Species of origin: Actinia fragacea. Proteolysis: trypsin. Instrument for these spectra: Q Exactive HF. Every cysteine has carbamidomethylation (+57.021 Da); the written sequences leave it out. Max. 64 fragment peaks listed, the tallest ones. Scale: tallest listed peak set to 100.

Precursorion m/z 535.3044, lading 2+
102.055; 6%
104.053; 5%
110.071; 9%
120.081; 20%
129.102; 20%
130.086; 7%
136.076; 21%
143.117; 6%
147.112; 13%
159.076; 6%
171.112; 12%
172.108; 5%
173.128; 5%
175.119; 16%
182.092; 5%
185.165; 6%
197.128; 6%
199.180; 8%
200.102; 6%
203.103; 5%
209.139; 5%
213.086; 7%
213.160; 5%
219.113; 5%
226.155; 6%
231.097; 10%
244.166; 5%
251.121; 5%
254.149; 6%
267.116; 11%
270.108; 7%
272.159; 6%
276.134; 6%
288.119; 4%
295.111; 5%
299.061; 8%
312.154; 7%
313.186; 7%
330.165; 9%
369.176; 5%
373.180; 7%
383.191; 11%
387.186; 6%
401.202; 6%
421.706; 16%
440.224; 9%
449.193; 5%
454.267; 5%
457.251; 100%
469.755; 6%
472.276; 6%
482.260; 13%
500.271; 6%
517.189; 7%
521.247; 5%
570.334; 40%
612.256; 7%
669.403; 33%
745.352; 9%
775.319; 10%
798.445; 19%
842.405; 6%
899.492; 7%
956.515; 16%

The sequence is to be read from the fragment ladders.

The 2+ precursor ion, m/z 535.3044, has neutral mass 1068.594 Da.

Stepping through the y ions from the C-terminus, beginning from water plus a proton (19.018):
y1 175.119: +156.101 = R
y? 457.251: +282.132 = a gap of unknown composition
y? 570.334: +113.083 = L/I
y? 669.403: +99.069 = V
y? 798.445: +129.042 = E
y? 899.492: +101.047 = T
y? 956.515: +57.023 = G
Gap between the last y ion and the whole peptide (MH+): 113.09 = L/I

b-ion series, N-terminus onward, starting at 1.007 (a proton):
b2 171.112: +170.105 = a gap, perhaps A + V, or G + L/I
b3 272.159: +101.047 = T
b4 401.202: +129.043 = E
b5 500.271: +99.069 = V

These steps get as far as LGTEVL<282.132>R, leaving the gaps open. L = Leu or Ile.

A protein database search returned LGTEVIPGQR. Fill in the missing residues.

PGQ weighs 282.133, for the gap of 282.132.
Its calculated mass is 1068.593 Da, and the precursor gives 1068.594.

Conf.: 0.99
Fragment annotation:
102.06: imm(E)
143.12: a2+
159.08: int. GT
171.11: b2+
175.12: y1+
185.17: int. VI-CO
203.10: int. TE-CO
213.09: int. TE-H2O
213.16: int. VI
231.10: int. TE
244.17: a3+
254.15: b3-H2O+
270.11: int. GTE-H2O
272.16: b3+
288.12: int. GTE
312.15: int. TEV-H2O
330.17: int. TEV
383.19: b4-H2O+
387.19: int. GTEV
401.20: b4+
440.22: y4-NH3+
457.25: y4+
469.76: y9-H2O++
472.28: a5+
482.26: b5-H2O+
500.27: b5+
570.33: y5+
669.40: y6+
798.45: y7+
899.49: y8+
956.52: y9+